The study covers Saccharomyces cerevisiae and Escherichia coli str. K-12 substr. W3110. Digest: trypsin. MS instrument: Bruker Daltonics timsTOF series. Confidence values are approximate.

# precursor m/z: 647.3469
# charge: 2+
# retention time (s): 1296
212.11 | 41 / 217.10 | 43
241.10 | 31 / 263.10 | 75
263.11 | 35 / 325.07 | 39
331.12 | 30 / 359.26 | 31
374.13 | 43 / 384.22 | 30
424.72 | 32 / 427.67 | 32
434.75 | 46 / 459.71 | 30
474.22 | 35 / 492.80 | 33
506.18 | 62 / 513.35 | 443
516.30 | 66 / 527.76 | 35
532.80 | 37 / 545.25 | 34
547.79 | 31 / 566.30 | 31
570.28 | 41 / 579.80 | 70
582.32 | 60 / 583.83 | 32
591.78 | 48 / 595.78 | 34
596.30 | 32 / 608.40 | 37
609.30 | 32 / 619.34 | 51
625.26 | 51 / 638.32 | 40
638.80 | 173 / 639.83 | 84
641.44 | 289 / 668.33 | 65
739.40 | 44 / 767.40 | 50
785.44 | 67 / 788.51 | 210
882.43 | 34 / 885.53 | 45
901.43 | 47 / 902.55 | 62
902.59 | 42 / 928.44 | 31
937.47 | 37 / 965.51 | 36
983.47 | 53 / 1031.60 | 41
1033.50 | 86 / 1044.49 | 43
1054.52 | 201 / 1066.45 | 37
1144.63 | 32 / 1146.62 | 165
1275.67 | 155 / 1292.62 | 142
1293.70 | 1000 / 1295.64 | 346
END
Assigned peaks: 513.35 [y4] | 641.44 [y5 +K] | 788.51 [y6 +F] | 902.55 [y7 +N] | 1031.60 [y8 +E] | 516.30 [y8++] | 1146.62 [y9 +D] | 263.10 [b2 +FD] | 506.18 [b4 +EN] | 885.53 [y7-NH3] | 374.13 [b3-H2O]
Leading candidate: FDENFKPLKR, probability 99%
Modified residues: none
Chemical formula: C60H92N16O16
Mass error: -6.5 ppm
Bond coverage: 6 of 9
Species: Escherichia coli
Specificity: one end was not made by the enzyme
Order taken from the database: P7-R10